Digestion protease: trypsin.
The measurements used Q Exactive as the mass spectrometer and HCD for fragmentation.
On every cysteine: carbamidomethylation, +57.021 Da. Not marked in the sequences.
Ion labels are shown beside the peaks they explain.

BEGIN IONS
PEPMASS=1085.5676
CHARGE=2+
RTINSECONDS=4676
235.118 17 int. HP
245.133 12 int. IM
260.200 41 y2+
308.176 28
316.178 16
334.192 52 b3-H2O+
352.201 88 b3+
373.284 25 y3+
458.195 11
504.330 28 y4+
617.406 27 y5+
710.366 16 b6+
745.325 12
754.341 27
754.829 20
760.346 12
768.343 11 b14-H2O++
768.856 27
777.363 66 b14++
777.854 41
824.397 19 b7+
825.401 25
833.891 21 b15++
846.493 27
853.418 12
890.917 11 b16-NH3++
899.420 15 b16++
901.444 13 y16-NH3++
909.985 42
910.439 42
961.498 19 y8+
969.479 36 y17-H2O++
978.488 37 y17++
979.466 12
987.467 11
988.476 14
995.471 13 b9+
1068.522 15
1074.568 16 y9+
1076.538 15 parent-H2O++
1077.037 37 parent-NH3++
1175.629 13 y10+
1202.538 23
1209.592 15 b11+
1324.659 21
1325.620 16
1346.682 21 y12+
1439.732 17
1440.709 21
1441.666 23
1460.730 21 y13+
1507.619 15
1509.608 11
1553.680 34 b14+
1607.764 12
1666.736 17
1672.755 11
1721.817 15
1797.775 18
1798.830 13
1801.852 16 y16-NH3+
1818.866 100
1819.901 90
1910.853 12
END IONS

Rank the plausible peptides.
ITHPNFNGNTLDNDIMLIK
Probability: 99%
Close rivals: n/a

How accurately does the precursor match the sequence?
From the calculated m/z, 1085.5517, an error of +14.7 ppm follows.

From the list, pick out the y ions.
y2, y3, y4, y5, y8, y9, y10, y12, y13 and y17.

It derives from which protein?
Trypsin (P00761, Sus scrofa), residues 79 to 97.

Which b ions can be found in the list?
b3, b6, b7, b9, b11, b14, b15 and b16.